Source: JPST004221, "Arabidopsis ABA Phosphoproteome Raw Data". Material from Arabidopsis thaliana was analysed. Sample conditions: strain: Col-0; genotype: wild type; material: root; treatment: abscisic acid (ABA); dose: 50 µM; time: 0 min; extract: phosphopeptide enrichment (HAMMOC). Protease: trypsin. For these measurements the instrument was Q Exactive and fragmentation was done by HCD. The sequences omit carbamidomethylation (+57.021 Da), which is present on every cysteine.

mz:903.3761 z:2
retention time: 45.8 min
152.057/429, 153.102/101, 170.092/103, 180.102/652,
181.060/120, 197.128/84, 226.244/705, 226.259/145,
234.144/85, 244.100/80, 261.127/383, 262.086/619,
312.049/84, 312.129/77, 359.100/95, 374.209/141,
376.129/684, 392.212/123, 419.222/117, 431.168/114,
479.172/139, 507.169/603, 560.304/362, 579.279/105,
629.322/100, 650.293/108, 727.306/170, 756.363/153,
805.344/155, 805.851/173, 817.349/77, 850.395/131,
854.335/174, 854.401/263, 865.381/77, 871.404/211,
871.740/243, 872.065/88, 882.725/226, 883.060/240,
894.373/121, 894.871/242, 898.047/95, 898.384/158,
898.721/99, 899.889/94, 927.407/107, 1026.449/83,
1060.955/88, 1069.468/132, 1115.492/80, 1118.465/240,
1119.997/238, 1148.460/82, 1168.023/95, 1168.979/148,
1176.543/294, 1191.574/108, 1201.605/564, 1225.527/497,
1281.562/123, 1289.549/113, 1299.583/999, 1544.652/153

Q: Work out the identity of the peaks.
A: 234.14 -> y(2)+ | 392.21 -> y(4)+ | 560.30 -> y(6)+ | 727.31 -> y(7)+ | 927.41 -> y(9)+ | 1115.49 -> y(11)+ | 1299.58 -> y(13)+ | 650.29 -> y(13)++ | 1544.65 -> y(15)+ | 262.09 -> b(2)+ | 376.13 -> b(3)+ | 507.17 -> b(4)+ | 629.32 -> y(7)-H3PO4+ | 1201.61 -> y(13)-H3PO4+ | 1281.56 -> y(13)-H2O+ | 312.13 -> b(3)-CH4SO+ | 359.10 -> b(3)-NH3+ | 1148.46 -> b(11)-H3PO4+ | 479.17 -> a(4)+ | 894.37 -> p-H2O++ | 894.87 -> p-NH3++

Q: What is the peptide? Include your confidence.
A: NM[Oxidation]NMPSSTSLS[Phospho]PAGTSK (prob. 98%)

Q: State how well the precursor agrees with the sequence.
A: The theoretical value, m/z 903.3759, yields a relative error of +0.2 ppm.

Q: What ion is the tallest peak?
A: That peak, m/z 1299.583, is y(13)+: the last 13 residues (PSSTSLSPAGTSK), charge 1+.

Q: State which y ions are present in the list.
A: y2, y4, y6, y7, y9, y11, y13 and y15.

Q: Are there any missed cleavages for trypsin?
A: Missed sites: 0.